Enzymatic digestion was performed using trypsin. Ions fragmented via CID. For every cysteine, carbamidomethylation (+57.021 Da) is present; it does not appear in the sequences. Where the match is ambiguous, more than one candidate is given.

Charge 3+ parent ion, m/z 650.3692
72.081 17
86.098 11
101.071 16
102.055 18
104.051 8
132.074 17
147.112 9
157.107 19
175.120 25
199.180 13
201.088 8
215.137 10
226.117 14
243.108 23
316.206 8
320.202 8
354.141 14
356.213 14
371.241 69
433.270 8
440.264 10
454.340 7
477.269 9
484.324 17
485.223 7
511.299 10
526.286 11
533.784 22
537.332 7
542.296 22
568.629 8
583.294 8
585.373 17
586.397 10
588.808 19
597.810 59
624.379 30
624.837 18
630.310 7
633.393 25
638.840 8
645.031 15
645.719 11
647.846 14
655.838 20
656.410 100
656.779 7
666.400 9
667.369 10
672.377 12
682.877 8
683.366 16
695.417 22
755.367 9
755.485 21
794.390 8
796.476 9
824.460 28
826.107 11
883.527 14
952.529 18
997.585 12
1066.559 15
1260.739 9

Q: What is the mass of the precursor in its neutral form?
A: The expression (m/z − 1.00728) × 3 evaluates to 1948.086 Da.

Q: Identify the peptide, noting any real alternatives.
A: RPSVALAEQNQVATLPVR [0.99]

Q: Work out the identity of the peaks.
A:
72.081  imm V
86.098  imm L/I
101.071  imm Q
102.055  imm E
157.107  y1-H2O
175.120  y1
201.088  int(AE)
243.108  int(QN)
371.241  y3
433.270  y8-H2O 2+
440.264  b4
484.324  y4
511.299  b5
533.784  b10 2+
585.373  y5
588.808  b11-H2O 2+
597.810  b11 2+
624.379  b6
638.840  b12-NH3 2+
656.410  y6
682.877  b13 2+
695.417  b7
755.485  y7
824.460  b8
883.527  y8
952.529  b9
997.585  y9
1066.559  b10

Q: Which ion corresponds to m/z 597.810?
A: What appears at m/z 597.810 is b11 2+, namely the first 11 residues (RPSVALAEQNQ), charge 2+.

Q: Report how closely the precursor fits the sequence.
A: Since the calculated m/z is 650.3691, the error works out to +0.2 ppm.

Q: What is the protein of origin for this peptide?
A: Heat shock protein beta-9 (HSPB9, A0A9L0TKD9), residues 18 to 35.

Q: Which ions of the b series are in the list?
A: b4, b5, b6, b7, b8, b9, b10, b11 and b13.